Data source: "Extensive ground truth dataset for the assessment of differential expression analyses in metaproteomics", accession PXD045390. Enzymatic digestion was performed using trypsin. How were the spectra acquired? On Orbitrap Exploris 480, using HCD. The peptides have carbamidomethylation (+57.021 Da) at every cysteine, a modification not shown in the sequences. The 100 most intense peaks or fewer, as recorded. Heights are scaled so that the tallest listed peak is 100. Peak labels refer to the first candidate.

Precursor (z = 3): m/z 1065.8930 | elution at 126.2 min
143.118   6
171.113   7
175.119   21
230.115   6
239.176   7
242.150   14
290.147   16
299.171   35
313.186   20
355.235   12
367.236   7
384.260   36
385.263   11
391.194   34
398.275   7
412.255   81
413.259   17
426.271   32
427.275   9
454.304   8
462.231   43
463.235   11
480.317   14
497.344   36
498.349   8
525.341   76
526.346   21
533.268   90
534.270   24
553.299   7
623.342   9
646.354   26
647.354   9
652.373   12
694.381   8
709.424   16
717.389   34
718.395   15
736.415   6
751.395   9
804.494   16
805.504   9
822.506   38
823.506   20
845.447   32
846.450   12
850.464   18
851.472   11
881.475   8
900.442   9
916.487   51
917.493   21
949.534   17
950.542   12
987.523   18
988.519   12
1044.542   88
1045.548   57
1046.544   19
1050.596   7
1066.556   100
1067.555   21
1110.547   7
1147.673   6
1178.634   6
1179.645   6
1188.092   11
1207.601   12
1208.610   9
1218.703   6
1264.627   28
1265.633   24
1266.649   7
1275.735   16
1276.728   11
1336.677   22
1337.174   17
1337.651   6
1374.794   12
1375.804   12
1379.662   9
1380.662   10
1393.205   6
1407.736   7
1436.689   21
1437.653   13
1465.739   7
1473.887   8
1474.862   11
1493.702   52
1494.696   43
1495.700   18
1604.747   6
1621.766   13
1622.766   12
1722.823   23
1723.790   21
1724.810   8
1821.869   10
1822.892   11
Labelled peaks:
  143.12 a2
  171.11 b2
  175.12 y1
  230.12 int. TQ
  242.15 b3
  290.15 y2
  299.17 b4
  313.19 int. QAI
  355.24 int. AGIL
  384.26 a5
  385.26 a5 isotope
  391.19 y3
  412.26 b5
  413.26 b5 isotope
  462.23 y4
  463.24 y4 isotope
  497.34 a6
  498.35 a6 isotope
  525.34 b6
  526.35 b6 isotope
  533.27 y5
  534.27 y5 isotope
  553.30 int. PDIAGV
  623.34 int. PSLPDI
  646.35 y6
  647.35 y6 isotope
  709.42 b8
  717.39 y7
  718.40 y7 isotope
  804.49 b9-H2O
  805.50 b9-H2O isotope
  822.51 b9
  823.51 b9 isotope
  845.45 y8
  846.45 y8 isotope
  916.49 y9
  917.49 y9 isotope
  987.52 y10
  988.52 y10 isotope
  1044.54 y11
  1045.55 y11 isotope
  1046.54 y11 2nd isotope
  1147.67 b12
  1207.60 y12
  1208.61 y12 isotope
  1218.70 b13
  1264.63 y13
  1265.63 y13 isotope
  1275.74 b14
  1276.73 b14 isotope
  1374.79 b15
  1375.80 b15 isotope
  1379.66 y14
  1380.66 y14 isotope
  1436.69 y15
  1473.89 b16
  1493.70 y16
  1494.70 y16 isotope
  1495.70 y16 2nd isotope
  1604.75 y17-NH3
  1621.77 y17
  1622.77 y17 isotope
  1722.82 y18
  1821.87 y19
Likeliest peptide: AVAGILPSLPDIAGVVTQGGDGYGAAQAIAATDR (0.99)
Precursor error: +0.0 ppm
Explained intensity: 76%
Backbone bonds with an ion: 29 of 33
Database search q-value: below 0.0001